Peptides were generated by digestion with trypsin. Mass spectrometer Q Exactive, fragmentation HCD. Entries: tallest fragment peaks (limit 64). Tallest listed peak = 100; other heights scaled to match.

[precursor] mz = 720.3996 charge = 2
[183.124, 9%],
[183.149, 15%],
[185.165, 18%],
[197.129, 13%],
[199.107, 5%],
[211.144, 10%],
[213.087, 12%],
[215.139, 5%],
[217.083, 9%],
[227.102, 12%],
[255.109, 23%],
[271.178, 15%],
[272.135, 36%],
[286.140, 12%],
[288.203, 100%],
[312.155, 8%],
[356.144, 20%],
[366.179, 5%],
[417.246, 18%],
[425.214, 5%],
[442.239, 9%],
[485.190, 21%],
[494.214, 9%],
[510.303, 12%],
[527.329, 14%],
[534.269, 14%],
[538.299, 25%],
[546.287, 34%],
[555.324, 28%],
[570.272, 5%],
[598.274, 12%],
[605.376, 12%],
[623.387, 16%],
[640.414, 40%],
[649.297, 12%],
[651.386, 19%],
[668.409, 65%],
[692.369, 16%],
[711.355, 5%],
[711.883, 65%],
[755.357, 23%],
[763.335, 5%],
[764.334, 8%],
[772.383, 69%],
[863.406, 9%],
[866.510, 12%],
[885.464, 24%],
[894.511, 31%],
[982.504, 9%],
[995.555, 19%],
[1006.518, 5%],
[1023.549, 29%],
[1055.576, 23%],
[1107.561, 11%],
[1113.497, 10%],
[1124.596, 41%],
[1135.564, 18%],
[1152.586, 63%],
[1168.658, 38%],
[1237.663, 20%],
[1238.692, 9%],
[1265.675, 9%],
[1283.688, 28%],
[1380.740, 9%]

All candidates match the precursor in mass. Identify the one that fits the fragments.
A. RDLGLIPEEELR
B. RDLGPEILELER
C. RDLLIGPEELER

A, peptide RDLGLIPEEELR. b and y ions matched in the spectrum: 16 for A, 10 for B and 11 for C.

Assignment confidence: 0.99
Fragment assignments:
288.203 y2+
772.383 y6+
668.409 b6+
711.883 p-NH3++
1152.586 b10+
1124.596 a10+
640.414 a6+
1168.658 y10+
272.135 b2+
546.287 y4+
894.511 b8+
1023.549 b9+
1283.688 y11+
555.324 b5+
538.299 b5-NH3+
885.464 y7+
1055.576 y9+
755.357 y6-NH3+
255.109 b2-NH3+
485.190 int. PEEE
356.144 int. PEE
995.555 a9+
651.386 b6-NH3+
1135.564 b10-NH3+
417.246 y3+
183.149 int. IP-CO
271.178 y2-NH3+
527.329 a5+
227.102 int. PE
866.510 a8+
598.274 int. PEEEL
286.140 int. DLG
211.144 int. IP
442.239 b4+
1265.675 b11+
425.214 b4-NH3+
1006.518 b9-NH3+
199.107 int. PE-CO